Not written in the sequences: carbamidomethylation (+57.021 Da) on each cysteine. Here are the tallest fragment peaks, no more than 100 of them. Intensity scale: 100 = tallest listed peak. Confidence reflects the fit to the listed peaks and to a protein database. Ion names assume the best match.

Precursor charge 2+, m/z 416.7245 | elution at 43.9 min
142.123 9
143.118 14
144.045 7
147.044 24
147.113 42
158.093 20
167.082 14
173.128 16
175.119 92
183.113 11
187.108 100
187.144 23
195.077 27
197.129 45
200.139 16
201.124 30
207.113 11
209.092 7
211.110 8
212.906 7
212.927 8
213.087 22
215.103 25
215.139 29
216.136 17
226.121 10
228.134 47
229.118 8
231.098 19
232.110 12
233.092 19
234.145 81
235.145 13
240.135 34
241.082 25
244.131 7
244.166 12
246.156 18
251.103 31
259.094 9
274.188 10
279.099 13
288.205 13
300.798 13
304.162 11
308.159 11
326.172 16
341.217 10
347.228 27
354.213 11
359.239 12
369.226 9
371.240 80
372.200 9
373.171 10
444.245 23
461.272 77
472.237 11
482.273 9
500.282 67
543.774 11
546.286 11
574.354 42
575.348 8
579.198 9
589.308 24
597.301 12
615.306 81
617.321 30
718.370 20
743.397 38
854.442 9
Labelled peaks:
147.113  y1 +K
234.145  y2 +S
347.228  y3 +L
461.272  y4 +N
574.354  y5 +I
259.094  b2 +EE
216.136  y2-18
444.245  y4-17
241.082  b2-18
231.098  a2
341.217  int INL
Proposed sequence: EEINLSK (highly likely, 95%)
Chemical formula: C35H61N9O14
Theoretical neutral mass: 831.4338 Da
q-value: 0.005
Measured neutral mass: 831.434 Da
Stretches of unproven order: none

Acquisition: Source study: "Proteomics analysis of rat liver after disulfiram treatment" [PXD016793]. Sample: Rattus norvegicus. Sample conditions: strain: Sprague-Dawley; material: liver; treatment: none (standard diet alone); dose: 0 mg/kg body weight; medium: standard diet; time: 12 weeks. Proteolytic enzyme: trypsin. Fragmentation was carried out by HCD, with Q Exactive as the instrument.